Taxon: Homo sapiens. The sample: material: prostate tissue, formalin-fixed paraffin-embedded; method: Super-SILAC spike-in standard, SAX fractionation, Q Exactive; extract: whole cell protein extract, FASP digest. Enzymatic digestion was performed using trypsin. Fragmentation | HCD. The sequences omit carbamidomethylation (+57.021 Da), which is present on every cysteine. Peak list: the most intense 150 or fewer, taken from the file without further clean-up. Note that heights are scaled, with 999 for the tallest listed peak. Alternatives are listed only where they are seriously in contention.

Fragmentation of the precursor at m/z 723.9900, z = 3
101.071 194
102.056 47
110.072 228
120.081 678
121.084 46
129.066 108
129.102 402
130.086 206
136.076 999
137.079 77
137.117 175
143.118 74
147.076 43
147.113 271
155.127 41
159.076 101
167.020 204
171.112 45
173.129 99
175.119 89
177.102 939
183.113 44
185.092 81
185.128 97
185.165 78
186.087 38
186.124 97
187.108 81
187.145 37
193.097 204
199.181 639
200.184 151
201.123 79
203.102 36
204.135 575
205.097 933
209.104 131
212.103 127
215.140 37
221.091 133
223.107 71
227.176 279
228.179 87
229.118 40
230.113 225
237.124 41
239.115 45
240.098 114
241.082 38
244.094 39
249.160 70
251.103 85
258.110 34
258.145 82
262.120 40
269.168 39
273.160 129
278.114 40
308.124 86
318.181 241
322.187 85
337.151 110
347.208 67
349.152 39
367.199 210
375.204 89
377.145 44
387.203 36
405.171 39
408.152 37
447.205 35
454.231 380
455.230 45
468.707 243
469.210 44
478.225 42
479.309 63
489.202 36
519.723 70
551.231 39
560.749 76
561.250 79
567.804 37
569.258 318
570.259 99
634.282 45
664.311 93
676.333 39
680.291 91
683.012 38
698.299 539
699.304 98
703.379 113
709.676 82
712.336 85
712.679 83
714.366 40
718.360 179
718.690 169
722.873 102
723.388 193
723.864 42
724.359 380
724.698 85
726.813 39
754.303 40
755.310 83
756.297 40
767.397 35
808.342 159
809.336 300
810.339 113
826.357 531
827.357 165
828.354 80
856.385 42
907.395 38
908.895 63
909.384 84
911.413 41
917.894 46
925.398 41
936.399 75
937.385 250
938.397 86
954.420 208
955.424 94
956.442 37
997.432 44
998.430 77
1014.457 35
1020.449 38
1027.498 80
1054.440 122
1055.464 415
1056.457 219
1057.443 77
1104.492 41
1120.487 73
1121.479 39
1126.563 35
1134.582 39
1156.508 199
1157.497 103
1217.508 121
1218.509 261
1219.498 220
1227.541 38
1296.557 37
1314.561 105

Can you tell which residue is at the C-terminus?
Lysine, symbol K.

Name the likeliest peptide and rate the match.
1. GFLGSGYSSSATTQQEN(deam)SYGK, almost certain, 99%

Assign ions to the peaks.
y1 at 147.11, y2 at 204.14, y3 at 367.20, y4 at 454.23, y5 at 569.26, y6 at 698.30, y7 at 826.36, y8 at 954.42, y9 at 1055.46, y10 at 1156.51, y11 at 1227.54, b2 at 205.10, b3 at 318.18, b4 at 375.20, b9 at 856.39, b11 at 1014.46, y1-18 at 129.10, y1-17 at 130.09, y2-18 at 186.12, y2-17 at 187.11, y6-18 at 680.29, y7-18 at 808.34, y7-17 at 809.34, y7-17^2+ at 405.17, y8-18 at 936.40, y8-17 at 937.39, y8-18^2+ at 468.71, y9-17^2+ at 519.72, y18-18^2+ at 917.89, b7-18 at 664.31, b10-18 at 925.40, a2 at 177.10, a4 at 347.21, internal-LG-28 at 143.12, internal-SA at 159.08, internal-LG at 171.11, internal-TT-18 at 185.09, internal-GY-28 at 193.10, internal-TT at 203.10, internal-TQ-18 at 212.10, internal-GY at 221.09, internal-YS-28 at 223.11, internal-TQ at 230.11, internal-QE-18 at 240.10, internal-YS at 251.10, internal-QE at 258.11, internal-LGS at 258.15, internal-SGY at 308.12, Q immonium at 101.07, E immonium at 102.06, F immonium at 120.08, Y immonium at 136.08, F immonium isotope at 121.08, Y immonium isotope at 137.08, y4 isotope at 455.23, y8-18^2+ isotope at 469.21, y5 isotope at 570.26, y6 isotope at 699.30, y7-17 isotope at 810.34, y7 isotope at 827.36, y7 2nd isotope at 828.35, y8-17 isotope at 938.40, y8 isotope at 955.42

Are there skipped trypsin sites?
Missed cleavages: none.

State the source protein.
Synemin (SYNM, O15061), residues 397 to 417.

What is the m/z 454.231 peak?
m/z 454.231 = y4; the last 4 residues (SYGK), charge 1+.

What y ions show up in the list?
y1, y2, y3, y4, y5, y6, y7, y8, y9, y10 and y11.